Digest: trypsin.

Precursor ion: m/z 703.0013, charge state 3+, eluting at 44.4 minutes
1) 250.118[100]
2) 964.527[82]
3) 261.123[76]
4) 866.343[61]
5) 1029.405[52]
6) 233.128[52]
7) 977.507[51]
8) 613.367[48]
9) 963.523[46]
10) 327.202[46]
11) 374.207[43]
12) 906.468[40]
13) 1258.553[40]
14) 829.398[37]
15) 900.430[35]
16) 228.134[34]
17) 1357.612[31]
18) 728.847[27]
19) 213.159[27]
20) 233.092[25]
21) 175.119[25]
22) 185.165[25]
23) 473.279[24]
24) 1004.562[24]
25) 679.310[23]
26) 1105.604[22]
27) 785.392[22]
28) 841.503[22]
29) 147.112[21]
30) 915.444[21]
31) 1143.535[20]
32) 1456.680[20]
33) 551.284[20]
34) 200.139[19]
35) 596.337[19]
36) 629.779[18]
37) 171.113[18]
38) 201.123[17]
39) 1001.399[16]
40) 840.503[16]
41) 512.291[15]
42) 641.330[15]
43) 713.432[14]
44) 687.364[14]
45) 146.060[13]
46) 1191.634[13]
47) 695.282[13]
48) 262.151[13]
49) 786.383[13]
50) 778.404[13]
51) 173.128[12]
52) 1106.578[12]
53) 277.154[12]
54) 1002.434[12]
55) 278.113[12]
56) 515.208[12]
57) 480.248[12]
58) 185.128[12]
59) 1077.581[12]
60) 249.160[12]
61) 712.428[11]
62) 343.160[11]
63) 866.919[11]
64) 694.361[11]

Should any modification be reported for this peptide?
No, nothing to report.

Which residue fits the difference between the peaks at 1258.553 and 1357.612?
Taking the difference yields 99.059, in agreement with valine (V), residue mass 99.068.

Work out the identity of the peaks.
| m/z | ion |
|---|---|
| 175.119 | y1 +R |
| 262.151 | y2 +S |
| 512.291 | y4 +HI |
| 641.330 | y5 +E |
| 829.398 | y7 +GM |
| 900.430 | y8 +A |
| 1143.535 | y10 +NE |
| 1258.553 | y11 +D |
| 629.779 | y11^2 |
| 1357.612 | y12 +V |
| 679.310 | y12^2 |
| 1456.680 | y13 +V |
| 728.847 | y13^2 |
| 785.392 | y14^2 +I |
| 866.919 | y15^2 +Y |
| 915.444 | y16^2 +P |
| 278.113 | b2 +NY |
| 250.118 | a2 |
| 374.207 | internal PYI |
| 473.279 | internal PYIV |

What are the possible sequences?
NYPYIVVDNEAGMEHISR [99%]